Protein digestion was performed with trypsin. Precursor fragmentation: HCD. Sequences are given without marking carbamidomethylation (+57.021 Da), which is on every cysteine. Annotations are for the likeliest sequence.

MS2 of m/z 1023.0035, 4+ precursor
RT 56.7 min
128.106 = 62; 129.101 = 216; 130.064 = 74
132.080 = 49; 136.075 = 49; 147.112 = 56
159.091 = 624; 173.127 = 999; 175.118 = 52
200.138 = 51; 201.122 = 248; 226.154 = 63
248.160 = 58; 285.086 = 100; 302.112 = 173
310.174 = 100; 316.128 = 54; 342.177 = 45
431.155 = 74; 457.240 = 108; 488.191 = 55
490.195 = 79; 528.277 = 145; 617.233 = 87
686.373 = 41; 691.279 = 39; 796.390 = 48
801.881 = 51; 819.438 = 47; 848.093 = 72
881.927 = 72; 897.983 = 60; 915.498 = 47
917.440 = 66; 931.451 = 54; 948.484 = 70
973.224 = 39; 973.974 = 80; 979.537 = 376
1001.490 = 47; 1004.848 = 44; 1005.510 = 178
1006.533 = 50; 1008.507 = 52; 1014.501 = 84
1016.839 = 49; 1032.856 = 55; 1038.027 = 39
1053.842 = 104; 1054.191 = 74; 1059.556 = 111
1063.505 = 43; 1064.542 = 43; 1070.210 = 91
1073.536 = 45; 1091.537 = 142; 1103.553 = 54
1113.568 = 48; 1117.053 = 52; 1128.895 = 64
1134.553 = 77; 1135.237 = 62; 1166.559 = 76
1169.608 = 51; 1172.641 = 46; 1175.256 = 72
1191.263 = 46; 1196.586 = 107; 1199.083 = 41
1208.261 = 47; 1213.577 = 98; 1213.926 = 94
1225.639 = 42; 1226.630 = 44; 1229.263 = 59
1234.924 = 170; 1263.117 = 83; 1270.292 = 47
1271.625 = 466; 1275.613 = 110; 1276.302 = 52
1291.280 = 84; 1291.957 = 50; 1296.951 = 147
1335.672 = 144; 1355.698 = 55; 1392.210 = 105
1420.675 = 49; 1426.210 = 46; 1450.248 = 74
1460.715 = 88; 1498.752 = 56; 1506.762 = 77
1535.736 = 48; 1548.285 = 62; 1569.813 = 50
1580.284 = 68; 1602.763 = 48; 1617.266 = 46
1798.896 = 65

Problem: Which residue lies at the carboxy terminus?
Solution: Residue: lysine (K).

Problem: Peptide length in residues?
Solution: A total of 32 residues.

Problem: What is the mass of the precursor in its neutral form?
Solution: Evaluating 4 × (m/z − 1.00728) gives 4087.985 Da.

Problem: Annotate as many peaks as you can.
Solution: y1 = 147.112 | y2 = 310.174 | y3 = 457.240 | y4 = 528.277 | y6 = 819.438 | y7 = 948.484 | y8 = 1063.505 | y11 = 1420.675 | y15++ = 931.451 | y17++ = 1073.536 | y18++ = 1166.559 | y20++ = 1271.625 | y20+++ = 848.093 | y21++ = 1335.672 | y22++ = 1392.210 | y24++ = 1506.762 | y24+++ = 1004.848 | y25++ = 1580.284 | y25+++ = 1053.842 | y26+++ = 1091.537 | y27+++ = 1134.553 | y28+++ = 1196.586 | y29+++ = 1234.924 | y30+++ = 1296.951 | b2 = 201.122 | y1-H2O = 129.101 | y17-H2O++ = 1064.542 | y20-NH3++ = 1263.117 | a2 = 173.127 | int. KA = 200.138 | int. KP = 226.154 | int. WD = 302.112 | int. WE = 316.128 | int. DWE = 431.155 | int. WDW = 488.191 | int. LM[+15.9949]ND = 490.195 | int. WDWE = 617.233 | imm Y = 136.075 | imm W = 159.091

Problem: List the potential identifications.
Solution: TVWDWELM[+15.9949]NDIKPIWQRPSKEVEEDEYKAFYK, almost certain, 99%

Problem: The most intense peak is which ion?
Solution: Identity of m/z 173.127: a2 - the first 2 residues (TV), charge 1+, minus CO.